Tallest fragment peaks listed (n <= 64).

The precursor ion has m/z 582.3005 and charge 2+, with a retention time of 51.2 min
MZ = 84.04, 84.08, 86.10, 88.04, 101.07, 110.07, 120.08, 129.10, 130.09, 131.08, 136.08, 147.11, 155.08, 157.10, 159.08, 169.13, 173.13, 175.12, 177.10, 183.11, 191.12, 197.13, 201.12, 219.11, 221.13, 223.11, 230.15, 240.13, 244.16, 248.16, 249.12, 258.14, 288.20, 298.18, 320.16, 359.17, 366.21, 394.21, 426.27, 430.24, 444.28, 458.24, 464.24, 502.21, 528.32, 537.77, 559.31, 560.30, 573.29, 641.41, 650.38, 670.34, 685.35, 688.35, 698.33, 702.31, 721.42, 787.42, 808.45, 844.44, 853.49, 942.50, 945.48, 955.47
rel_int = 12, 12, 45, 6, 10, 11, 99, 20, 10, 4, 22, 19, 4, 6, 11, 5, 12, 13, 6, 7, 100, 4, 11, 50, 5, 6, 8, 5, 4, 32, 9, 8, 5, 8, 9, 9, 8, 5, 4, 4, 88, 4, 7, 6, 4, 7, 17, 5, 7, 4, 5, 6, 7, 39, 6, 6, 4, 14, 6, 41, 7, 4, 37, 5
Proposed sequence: AFTGVEDPVTK - 0.99
Molecular formula: C52H82N12O18; Mass error: -0.5 ppm; Cleavages seen: 8 of 10; From protein: Envoplakin-like (LOC115575925, A0A671U1Y1); Residues: 1923-1933; Observed mass: 1162.586 Da; Residues the ladder does not order: A1-F2, P8-V9
Peak annotations:
191.12,a2
120.08,immonium F
444.28,y4
219.11,b2
844.44,y8
688.35,y6
945.48,y9
248.16,y2
129.10,y1-18
147.11,y1
559.31,y5
787.42,y7
84.04,immonium E-18
84.08,immonium K-17
173.13,VT-28 internal
159.08,TG internal
201.12,VT internal
130.09,y1-17
249.12,FT internal
359.17,b4-18
320.16,b3
230.15,y2-18
298.18,PVT internal
258.14,TGV internal
573.29,precursor-18^2
537.77,y10-18^2
183.11,VT-18 internal
464.24,y9-18^2
670.34,y6-18
702.31,b7-18
157.10,GV internal
88.04,immonium D
221.13,FT-28 internal
169.13,PV-28 internal
240.13,TGV-18 internal
394.21,y7^2
197.13,PV internal
131.08,TG-28 internal
458.24,b5-18
426.27,y4-18

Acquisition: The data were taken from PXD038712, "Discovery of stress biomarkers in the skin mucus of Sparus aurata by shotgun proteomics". Source species: Sparus aurata. The sample: material: skin mucus; treatment: hypoxia. Peptides were generated by digestion with trypsin. What were the spectra measured on? Q Exactive.